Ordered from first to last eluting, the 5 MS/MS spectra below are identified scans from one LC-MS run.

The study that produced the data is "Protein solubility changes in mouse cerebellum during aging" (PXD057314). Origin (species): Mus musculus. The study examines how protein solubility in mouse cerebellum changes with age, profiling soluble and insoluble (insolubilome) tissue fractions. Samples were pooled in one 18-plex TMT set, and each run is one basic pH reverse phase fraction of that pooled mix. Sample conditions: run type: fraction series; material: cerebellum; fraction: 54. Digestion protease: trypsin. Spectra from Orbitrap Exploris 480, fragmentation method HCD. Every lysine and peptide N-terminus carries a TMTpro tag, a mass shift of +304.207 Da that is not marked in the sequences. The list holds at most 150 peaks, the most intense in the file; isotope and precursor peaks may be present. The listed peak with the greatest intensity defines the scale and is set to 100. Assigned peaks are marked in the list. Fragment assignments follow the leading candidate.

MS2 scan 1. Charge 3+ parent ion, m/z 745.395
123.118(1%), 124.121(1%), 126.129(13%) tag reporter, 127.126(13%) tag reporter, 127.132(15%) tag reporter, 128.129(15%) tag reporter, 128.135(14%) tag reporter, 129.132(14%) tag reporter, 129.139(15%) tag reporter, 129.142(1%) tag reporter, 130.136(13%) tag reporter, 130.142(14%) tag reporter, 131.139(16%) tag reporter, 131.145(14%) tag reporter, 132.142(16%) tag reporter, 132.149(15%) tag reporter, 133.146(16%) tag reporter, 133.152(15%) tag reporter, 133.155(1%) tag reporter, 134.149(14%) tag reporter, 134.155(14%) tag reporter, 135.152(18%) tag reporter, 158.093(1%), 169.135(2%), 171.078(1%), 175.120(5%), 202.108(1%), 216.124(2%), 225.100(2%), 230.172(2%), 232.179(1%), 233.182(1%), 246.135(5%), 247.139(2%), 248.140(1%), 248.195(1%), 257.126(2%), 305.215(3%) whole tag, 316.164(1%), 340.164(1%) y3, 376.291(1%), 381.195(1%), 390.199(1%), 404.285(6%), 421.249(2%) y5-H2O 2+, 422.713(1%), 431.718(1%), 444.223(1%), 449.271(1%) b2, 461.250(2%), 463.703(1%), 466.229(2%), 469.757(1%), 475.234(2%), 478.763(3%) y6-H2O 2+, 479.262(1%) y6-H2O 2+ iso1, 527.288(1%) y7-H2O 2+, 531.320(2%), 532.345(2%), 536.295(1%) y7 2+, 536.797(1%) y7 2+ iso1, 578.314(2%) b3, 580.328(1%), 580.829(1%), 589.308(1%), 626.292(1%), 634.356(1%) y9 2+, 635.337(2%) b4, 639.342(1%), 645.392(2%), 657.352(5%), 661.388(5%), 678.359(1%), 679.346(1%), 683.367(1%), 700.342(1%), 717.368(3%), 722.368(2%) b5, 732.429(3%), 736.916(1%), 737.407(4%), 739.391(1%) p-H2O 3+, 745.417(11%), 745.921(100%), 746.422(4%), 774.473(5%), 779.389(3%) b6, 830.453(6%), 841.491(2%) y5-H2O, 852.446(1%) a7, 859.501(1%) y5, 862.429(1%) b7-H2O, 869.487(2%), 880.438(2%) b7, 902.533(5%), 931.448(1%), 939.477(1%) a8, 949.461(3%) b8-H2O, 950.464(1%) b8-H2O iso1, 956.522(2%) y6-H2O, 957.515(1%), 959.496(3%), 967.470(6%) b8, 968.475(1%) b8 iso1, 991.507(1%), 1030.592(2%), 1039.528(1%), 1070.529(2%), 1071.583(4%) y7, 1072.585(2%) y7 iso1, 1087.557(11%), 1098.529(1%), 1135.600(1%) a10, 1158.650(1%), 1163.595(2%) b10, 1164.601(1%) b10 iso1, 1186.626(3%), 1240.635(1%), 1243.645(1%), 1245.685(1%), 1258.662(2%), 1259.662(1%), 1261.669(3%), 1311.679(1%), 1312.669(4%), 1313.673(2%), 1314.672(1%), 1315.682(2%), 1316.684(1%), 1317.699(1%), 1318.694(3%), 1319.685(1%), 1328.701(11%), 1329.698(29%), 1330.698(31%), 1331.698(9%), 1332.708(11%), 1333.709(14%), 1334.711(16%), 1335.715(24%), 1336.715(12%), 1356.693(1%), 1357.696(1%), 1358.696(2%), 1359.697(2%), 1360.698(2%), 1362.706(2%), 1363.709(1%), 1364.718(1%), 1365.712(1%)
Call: GSEGSGTSPVPDKSHSP [high]
Theoretical neutral mass: 2233.1472 Da
Intensity explained: 42%
Likely co-fragmented peptide: VQELQQQSAR, charge 2, m/z 745.92; its peaks: 175.120 = y1; 461.250 = y4; 532.345 = b2; 589.308 = y5; 661.388 = b3; 717.368 = y6; 774.473 = b4; 830.453 = y7; 902.533 = b5; 959.496 = y8; 1030.592 = b6; 1087.557 = y9; 1158.650 = b7; 1245.685 = b8

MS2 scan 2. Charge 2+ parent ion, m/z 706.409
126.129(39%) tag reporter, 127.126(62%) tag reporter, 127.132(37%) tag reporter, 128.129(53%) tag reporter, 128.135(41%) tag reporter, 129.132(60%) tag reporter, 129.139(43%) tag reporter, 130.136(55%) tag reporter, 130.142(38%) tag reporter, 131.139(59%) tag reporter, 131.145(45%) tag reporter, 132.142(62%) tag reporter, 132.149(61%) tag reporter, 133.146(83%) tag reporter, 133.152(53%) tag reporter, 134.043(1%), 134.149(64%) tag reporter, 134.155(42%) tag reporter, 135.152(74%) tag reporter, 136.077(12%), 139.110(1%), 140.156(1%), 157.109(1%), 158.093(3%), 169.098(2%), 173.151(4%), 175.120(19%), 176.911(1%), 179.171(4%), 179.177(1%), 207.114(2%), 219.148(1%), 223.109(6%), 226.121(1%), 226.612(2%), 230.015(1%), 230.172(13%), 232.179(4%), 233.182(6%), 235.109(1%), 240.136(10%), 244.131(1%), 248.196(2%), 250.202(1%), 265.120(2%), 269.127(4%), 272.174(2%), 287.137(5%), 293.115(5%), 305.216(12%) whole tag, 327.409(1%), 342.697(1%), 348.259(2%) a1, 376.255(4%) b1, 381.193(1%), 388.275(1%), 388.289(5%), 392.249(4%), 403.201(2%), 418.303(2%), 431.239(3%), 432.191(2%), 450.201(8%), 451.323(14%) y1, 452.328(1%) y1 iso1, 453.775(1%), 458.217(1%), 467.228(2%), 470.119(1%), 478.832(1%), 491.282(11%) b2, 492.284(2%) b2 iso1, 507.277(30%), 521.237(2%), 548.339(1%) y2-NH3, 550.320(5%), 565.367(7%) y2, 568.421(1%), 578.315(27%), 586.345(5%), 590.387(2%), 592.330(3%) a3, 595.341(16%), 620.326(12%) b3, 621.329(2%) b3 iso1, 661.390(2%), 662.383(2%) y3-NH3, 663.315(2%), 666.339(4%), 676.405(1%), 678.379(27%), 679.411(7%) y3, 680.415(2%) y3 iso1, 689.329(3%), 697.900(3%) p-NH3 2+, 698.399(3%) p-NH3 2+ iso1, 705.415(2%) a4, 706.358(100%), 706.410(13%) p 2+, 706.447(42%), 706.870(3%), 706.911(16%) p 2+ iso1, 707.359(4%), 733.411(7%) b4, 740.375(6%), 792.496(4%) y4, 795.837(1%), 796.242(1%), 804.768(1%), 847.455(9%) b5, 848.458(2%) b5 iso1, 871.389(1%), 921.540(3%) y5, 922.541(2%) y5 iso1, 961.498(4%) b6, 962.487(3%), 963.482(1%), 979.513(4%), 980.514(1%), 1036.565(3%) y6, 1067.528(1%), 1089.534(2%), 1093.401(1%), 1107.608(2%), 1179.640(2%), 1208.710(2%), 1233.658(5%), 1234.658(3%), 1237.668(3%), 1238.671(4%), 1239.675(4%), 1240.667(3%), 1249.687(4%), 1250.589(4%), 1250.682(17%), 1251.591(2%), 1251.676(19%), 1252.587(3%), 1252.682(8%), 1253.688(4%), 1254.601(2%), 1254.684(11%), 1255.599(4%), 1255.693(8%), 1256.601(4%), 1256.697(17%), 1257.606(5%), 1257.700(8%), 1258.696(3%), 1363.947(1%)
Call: ADELNNK [very high]
Theoretical neutral mass: 1410.7964 Da
Intensity explained: 65%

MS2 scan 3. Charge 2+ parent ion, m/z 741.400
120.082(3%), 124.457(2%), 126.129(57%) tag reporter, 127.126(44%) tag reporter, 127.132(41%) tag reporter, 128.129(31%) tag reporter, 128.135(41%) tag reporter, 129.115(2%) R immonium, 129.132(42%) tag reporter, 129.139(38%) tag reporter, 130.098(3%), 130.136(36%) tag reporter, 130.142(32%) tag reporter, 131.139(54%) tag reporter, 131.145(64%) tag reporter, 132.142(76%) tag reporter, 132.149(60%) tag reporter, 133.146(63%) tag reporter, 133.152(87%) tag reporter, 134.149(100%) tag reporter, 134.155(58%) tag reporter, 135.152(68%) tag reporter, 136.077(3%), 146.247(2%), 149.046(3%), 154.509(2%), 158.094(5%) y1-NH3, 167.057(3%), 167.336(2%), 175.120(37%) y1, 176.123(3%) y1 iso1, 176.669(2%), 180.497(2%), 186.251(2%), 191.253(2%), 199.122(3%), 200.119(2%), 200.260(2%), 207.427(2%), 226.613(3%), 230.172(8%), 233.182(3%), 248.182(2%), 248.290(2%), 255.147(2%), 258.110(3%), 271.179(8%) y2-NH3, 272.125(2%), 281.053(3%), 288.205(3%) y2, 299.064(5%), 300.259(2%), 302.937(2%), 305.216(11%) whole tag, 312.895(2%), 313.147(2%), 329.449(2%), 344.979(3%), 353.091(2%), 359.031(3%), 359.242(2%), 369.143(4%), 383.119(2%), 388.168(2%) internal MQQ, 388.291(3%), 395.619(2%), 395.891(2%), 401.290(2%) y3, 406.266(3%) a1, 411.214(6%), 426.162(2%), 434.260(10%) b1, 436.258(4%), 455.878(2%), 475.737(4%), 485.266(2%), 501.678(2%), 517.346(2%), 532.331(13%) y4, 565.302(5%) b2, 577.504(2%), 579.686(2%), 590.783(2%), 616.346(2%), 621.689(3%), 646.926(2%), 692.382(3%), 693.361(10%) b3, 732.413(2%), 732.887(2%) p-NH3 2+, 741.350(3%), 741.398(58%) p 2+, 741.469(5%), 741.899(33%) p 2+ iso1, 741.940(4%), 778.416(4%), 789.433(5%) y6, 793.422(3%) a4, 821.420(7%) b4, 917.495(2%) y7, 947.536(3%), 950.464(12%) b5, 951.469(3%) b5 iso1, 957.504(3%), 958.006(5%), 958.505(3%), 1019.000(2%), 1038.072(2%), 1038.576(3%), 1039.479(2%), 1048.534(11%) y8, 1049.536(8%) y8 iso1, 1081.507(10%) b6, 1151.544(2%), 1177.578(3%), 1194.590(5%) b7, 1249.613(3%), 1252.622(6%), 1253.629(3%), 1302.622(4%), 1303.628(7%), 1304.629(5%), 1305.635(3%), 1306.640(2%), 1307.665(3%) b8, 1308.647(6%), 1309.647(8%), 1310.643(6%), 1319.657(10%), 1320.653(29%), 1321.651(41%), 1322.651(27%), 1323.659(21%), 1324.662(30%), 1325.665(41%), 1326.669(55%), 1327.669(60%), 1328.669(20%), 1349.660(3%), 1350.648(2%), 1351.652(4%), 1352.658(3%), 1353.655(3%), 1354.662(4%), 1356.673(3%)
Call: EMQQEMLLR [very high]
Theoretical neutral mass: 1480.7703 Da
Intensity explained: 68%

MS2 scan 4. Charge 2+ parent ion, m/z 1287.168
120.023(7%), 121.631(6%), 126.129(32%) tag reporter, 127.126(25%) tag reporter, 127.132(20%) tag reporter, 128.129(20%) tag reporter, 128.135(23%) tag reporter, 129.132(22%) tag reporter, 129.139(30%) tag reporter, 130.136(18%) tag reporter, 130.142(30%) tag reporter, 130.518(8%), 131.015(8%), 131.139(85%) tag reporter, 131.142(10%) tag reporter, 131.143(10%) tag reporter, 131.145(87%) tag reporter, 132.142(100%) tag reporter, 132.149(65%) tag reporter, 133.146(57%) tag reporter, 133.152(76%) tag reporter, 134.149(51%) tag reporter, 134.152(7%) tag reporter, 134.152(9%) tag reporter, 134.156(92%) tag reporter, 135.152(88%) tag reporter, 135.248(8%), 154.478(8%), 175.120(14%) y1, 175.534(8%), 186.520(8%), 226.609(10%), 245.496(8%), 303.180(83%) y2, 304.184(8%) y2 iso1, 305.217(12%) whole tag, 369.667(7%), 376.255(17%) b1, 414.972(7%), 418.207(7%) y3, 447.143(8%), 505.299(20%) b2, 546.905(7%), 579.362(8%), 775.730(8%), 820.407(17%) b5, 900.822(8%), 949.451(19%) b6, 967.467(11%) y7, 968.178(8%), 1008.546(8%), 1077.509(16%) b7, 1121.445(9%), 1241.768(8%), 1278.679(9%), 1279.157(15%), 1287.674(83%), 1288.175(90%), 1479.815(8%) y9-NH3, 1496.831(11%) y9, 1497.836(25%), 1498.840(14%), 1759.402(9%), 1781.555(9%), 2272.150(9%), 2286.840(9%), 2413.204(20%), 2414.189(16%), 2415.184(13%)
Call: AEGEEEQPKLYSWDQR [very high]
Theoretical neutral mass: 2572.3055 Da
Intensity explained: 71%

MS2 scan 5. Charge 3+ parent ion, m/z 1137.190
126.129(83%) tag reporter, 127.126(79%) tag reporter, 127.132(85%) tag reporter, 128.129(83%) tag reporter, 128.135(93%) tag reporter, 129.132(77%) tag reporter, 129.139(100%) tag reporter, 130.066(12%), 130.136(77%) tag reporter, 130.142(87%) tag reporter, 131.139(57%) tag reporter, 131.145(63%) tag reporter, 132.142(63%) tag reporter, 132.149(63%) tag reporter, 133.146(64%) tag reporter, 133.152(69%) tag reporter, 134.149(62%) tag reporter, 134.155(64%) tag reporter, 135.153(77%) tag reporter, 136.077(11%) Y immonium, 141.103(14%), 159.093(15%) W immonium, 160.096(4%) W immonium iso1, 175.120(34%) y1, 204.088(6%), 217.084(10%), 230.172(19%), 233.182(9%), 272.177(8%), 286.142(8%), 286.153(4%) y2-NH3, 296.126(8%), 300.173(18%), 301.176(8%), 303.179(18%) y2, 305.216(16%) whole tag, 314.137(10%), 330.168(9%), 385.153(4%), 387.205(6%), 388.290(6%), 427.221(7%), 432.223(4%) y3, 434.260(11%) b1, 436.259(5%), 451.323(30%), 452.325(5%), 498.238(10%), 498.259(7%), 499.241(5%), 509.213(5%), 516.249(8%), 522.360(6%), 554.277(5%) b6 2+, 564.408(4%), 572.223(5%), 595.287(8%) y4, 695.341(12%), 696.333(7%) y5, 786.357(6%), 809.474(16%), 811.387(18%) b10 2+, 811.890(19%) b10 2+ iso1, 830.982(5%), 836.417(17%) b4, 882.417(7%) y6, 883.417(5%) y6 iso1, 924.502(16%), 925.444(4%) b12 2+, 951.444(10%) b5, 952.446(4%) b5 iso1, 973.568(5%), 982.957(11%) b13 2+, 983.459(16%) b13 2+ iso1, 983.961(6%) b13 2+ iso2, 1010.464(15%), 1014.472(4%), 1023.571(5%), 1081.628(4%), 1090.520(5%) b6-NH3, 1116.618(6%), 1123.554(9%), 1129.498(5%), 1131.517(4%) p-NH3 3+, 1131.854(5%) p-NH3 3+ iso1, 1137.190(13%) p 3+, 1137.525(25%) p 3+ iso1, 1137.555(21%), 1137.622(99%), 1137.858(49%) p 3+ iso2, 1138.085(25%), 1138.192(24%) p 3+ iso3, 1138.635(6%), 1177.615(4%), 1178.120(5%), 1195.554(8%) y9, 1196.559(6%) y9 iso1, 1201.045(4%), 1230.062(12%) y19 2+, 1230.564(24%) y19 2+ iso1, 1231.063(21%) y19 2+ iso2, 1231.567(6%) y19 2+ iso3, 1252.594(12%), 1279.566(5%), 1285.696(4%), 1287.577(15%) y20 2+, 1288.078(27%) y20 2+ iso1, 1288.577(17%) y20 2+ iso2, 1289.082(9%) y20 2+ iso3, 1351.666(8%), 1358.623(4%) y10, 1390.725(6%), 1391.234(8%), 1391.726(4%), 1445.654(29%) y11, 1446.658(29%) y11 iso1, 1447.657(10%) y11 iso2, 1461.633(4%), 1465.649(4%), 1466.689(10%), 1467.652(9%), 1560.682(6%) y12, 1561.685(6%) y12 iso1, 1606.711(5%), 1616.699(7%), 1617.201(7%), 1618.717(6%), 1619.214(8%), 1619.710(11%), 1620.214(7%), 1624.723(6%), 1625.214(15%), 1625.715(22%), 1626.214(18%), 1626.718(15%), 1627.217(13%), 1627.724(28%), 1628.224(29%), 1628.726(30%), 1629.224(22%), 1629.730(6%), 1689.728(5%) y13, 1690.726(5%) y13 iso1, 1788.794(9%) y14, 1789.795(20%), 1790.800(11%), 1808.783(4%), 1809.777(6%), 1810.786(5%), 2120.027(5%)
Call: ETWDDRWVNDVEDSYGQQWTYEQR [very high]
Theoretical neutral mass: 3408.5244 Da
Intensity explained: 69%